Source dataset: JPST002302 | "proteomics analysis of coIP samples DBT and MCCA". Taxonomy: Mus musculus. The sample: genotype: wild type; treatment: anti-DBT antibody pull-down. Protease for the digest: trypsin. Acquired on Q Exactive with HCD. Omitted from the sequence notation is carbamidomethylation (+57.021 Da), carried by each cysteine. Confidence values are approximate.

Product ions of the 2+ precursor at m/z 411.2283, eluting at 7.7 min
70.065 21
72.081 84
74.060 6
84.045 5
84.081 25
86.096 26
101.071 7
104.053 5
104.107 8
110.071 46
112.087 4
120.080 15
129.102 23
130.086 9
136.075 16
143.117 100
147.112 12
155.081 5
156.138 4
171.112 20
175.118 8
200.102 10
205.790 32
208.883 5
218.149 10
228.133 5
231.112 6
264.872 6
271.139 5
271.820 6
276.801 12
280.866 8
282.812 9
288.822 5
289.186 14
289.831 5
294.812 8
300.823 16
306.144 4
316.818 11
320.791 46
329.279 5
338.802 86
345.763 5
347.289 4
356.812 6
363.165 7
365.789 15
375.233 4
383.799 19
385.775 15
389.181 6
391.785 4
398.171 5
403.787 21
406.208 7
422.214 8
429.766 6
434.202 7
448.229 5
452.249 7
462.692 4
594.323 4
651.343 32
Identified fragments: 147.112 (y1 +K), 218.149 (y2 +A), 289.186 (y3 +A), 452.249 (y4 +Y), 594.323 (y6 +AA), 651.343 (y7 +G), 171.112 (b2 +AV), 228.133 (b3 +G), 129.102 (y1-H2O), 130.086 (y1-NH3), 143.117 (a2), 200.102 (int GAA), 306.144 (int AAY), 363.165 (int GAAY), 72.081 (imm. V), 84.081 (imm. K-NH3), 136.075 (imm. Y)
Potential peptides:
  AVGAAYAAK, 85%
  anything else, 15%
PTMs: none | Formula: C37H60N10O11 | Mass error: -2.7 ppm | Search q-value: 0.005 | Source protein: 2-oxoisovalerate dehydrogenase subunit alpha, mitochondrial (Bckdha, P50136) | Taxon: Mus musculus | Observed mass: 820.442 Da | Residues the ladder does not order: A1-V2